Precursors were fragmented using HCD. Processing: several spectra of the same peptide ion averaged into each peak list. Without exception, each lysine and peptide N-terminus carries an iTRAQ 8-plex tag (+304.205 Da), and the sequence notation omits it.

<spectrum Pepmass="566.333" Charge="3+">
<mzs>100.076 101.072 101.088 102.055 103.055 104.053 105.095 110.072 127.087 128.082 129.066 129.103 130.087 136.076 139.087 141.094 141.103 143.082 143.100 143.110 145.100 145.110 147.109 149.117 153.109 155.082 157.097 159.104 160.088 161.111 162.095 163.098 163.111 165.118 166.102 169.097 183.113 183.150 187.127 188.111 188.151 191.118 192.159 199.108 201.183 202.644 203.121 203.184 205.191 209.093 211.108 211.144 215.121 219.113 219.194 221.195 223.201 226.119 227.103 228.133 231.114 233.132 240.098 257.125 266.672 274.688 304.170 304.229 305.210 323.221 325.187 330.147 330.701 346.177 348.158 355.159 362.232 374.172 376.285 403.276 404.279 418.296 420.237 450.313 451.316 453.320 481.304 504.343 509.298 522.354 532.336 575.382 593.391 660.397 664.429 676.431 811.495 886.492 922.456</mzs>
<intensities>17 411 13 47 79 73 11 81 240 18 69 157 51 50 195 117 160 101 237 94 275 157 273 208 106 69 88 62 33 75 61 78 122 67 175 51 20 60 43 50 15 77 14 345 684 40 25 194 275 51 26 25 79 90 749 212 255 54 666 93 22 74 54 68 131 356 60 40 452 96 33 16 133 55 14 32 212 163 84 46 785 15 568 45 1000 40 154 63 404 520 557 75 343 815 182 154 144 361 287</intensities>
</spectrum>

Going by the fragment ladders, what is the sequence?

For the precursor at m/z 566.333 in charge state 3+, the neutral mass is 1695.977 Da.

With water plus a proton (19.018) as the starting point, the y ladder from the C-terminus reads:
y1 451.316: +432.298 = K(+304.21)
y2 522.354: +71.038 = A
y3 593.391: +71.037 = A
y4 664.429: +71.038 = A
y5 811.495: +147.066 = F
Spacing between the final y ion and MH+: 885.49 = an unread stretch

Beginning at a proton (1.007), read the b ions from the N-terminus:
b1 404.279: +403.272 = V with the terminal +304.21
b2 532.336: +128.057 = Q
b3 660.397: +128.061 = Q
b5 886.492: +226.095 = a mass that would fit E + P

So far the sequence reads VQQ[226.095]FAAAK, with masses in place of the unread parts.

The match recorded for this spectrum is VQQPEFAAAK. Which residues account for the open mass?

Gap 226.095 -> PE (226.095)
Peptide mass: 1695.977 Da (calculated).

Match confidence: 99%
Peaks accounted for: 451.316 [y1+], 522.354 [y2+], 593.391 [y3+], 664.429 [y4+], 811.495 [y5+], 404.279 [b1+], 532.336 [b2+], 660.397 [b3+], 886.492 [b5+], 575.382 [y3-H2O+], 376.285 [a1+], 504.343 [a2+], 330.147 [int. EFA-H2O], 348.158 [int. EFA], 355.159 [int. QPE], 374.172 [int. PEF], 101.072 [Imm-Q], 102.055 [Imm-E], 305.210 [cleaved tag]